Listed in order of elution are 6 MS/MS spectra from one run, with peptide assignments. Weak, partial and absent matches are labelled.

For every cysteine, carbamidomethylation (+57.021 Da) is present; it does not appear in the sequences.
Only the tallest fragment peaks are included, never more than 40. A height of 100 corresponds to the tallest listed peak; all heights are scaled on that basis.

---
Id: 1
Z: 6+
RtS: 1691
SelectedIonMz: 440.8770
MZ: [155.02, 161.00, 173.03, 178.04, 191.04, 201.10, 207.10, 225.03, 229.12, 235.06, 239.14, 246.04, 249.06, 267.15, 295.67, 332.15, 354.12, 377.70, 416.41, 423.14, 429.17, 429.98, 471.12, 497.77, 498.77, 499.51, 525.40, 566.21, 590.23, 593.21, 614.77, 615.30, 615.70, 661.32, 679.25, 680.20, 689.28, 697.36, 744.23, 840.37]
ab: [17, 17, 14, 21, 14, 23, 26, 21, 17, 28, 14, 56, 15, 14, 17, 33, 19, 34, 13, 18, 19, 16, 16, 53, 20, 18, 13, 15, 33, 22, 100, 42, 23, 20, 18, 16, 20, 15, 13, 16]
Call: CICRPGFAPSHEPHHCTPARPR
Est. probability: 0.99
Other candidates: -
Error: +0.6 ppm | Observed mass: 2639.218 Da
Fragment assignments: 246.04 a2, 295.67 b4^2+, 497.77 y8^2+, 590.23 b4, 614.77 y10^2+, 679.25 y11^2+ or y6-H2O, 697.36 y6, 744.23 b6, 840.37 y7-NH3 or y14^2+

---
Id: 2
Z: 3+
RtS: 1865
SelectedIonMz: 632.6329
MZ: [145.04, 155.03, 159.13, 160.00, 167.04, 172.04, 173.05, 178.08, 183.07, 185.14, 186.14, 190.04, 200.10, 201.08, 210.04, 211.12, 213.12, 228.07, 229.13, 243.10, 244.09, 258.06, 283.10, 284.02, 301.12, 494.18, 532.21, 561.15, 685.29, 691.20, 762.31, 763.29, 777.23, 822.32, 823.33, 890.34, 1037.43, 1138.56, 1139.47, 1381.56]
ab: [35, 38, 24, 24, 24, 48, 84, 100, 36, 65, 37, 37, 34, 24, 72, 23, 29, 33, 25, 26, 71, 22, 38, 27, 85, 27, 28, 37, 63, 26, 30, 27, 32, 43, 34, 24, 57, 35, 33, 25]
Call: EAPGPGGQVGGQVETGDAGGR
Est. probability: 0.60
Other candidates: -
Observed mass: 1894.877 Da
Fragment assignments: 145.04 y3^2+, 173.05 a2, 183.07 b2-H2O, 532.21 y6, 762.31 y8, 890.34 b11-NH3

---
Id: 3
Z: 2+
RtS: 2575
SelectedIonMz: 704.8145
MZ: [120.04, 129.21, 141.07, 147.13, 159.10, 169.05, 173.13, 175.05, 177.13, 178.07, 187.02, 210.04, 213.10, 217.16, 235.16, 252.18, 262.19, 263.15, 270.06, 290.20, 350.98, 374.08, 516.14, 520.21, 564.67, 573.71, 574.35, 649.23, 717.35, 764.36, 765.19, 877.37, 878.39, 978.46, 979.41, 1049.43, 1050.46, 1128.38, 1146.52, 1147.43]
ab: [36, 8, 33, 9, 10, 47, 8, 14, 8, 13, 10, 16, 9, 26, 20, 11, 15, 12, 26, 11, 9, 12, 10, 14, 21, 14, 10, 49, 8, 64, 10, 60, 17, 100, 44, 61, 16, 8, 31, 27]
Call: FDPATLDEEESR
Est. probability: 0.99
Other candidates: -
Error: -0.7 ppm | Observed mass: 1407.614 Da
Fragment assignments: 175.05 y1, 235.16 a2, 262.19 y2, 520.21 y4, 573.71 y10^2+, 649.23 y5, 764.36 y6, 765.19 y6 13C, 877.37 y7, 878.39 y7 13C, 978.46 y8, 979.41 y8 13C, 1049.43 y9, 1050.46 y9 13C, 1146.52 y10

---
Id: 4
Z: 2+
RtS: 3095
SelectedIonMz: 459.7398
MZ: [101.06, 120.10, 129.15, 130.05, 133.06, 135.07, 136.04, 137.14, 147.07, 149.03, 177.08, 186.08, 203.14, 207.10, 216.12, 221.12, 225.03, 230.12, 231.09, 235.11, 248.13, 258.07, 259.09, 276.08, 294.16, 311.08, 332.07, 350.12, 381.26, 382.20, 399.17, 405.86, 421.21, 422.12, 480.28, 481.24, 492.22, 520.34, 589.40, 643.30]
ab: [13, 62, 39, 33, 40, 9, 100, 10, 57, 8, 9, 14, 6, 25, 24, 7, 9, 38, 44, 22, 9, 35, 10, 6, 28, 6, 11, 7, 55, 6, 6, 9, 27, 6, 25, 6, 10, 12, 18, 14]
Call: QFYVSFK
Est. probability: 0.99
Other candidates: -
Error: +0.4 ppm | Observed mass: 917.465 Da
Fragment assignments: 101.06 a1, 120.10 F immonium, 129.15 y1-H2O, 136.04 Y immonium, 147.07 y1, 248.13 a2, 258.07 b2-H2O, 276.08 b2, 294.16 y2, 381.26 y3, 382.20 y3 13C, 421.21 b3-H2O, 480.28 y4, 481.24 y4 13C, 520.34 b4-H2O, 643.30 y5

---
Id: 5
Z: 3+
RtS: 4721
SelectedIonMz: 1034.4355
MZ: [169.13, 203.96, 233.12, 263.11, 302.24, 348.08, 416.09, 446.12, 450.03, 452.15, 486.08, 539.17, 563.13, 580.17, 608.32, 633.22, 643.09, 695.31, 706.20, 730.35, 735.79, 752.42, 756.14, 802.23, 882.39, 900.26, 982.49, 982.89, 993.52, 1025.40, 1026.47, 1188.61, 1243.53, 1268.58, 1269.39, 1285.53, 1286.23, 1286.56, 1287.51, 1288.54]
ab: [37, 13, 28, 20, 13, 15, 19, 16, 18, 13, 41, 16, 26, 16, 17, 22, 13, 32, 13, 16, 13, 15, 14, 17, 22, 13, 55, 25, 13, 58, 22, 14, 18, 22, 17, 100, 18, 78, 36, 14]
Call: STCGSYFNPGSEDFPAVPYSGWDFNDGK
Est. probability: 0.90
Other candidates: -
Error: +0.8 ppm | Observed mass: 3100.285 Da
Fragment assignments: 348.08 y6^2+, 416.09 y4-NH3, 563.13 y5-NH3, 580.17 y5, 695.31 y6, 900.26 b8-NH3, 1025.40 y9, 1026.47 y9 13C, 1188.61 y10, 1268.58 y11-NH3, 1269.39 y11-NH3 13C, 1285.53 y11

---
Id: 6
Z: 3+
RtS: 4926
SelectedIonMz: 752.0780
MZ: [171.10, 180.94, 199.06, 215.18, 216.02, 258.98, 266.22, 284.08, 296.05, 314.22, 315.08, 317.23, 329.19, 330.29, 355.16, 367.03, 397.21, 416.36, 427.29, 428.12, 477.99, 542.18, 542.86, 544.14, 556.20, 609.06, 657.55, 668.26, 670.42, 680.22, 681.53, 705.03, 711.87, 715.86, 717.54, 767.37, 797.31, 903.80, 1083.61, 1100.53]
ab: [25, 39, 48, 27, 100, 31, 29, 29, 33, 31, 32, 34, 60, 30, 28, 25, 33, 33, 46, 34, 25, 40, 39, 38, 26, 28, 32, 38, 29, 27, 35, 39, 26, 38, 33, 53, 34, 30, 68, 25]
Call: SQLIVVEEGSEPSELIQVLGK
Est. probability: 0.90
Other candidates: -
Error: +0.8 ppm | Observed mass: 2253.212 Da
Fragment assignments: 216.02 b2, 317.23 y3, 329.19 b3, 416.36 y4, 542.18 y10^2+, 544.14 y5, 657.55 y6, 1083.61 y10

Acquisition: The proteins were cleaved with trypsin. Frag. method: HCD. Expect fragment mass errors of up to 0.5 m/z.